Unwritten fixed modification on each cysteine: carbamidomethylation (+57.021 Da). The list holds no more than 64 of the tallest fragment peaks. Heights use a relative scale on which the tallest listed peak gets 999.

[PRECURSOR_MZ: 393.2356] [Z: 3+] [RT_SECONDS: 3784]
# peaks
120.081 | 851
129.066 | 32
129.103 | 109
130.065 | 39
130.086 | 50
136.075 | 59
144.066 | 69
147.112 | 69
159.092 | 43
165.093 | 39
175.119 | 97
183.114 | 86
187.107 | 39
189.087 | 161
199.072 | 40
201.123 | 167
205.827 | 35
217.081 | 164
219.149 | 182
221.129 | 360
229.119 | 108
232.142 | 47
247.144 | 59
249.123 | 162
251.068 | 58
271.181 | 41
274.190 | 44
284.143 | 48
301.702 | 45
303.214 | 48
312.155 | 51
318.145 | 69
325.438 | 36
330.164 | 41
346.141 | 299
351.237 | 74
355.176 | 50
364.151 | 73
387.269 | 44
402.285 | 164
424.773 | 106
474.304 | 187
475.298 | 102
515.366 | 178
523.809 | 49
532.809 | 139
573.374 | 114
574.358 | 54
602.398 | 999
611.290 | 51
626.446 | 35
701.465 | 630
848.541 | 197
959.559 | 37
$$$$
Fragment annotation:
602.40 → y5
120.08 → imm. F
701.47 → y6
221.13 → internal TF-CO
346.14 → internal DTF-H2O
848.54 → y7
219.15 → internal FV-CO
515.37 → y4
201.12 → a2
217.08 → internal DT
402.29 → y3
249.12 → internal TF
189.09 → internal DT-CO
532.81 → y9²⁺
129.10 → y1-H2O
229.12 → b2
424.77 → y7²⁺
475.30 → y8²⁺
351.24 → y6²⁺
364.15 → internal DTF
147.11 → y1
247.14 → internal FV
312.16 → b3-H2O
130.09 → y1-NH3
523.81 → y9-H2O²⁺
303.21 → y2
301.70 → y5²⁺
330.16 → b3
199.07 → internal DT-H2O
187.11 → internal VS
Best candidate: IDTFVSLVRK, secure, 99%
Elemental formula: C54H92N14O15
Intensity explained: 80%
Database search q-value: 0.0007
Precursor neutral mass: 1176.685 Da
Peptide ends: one end was not made by the enzyme
Residues whose order the peaks leave open: none

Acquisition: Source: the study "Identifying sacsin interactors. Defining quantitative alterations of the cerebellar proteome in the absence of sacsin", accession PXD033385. Species listed for the study: Homo sapiens and Mus musculus. Experimental condition: strain: C57BL/6; material: cerebellum; genotype: Sacs knockout; extract: whole tissue lysate (8 M urea); method: Orbitrap Exploris 480. The protein sample was treated with trypsin for digestion. The spectra were recorded with HCD fragmentation.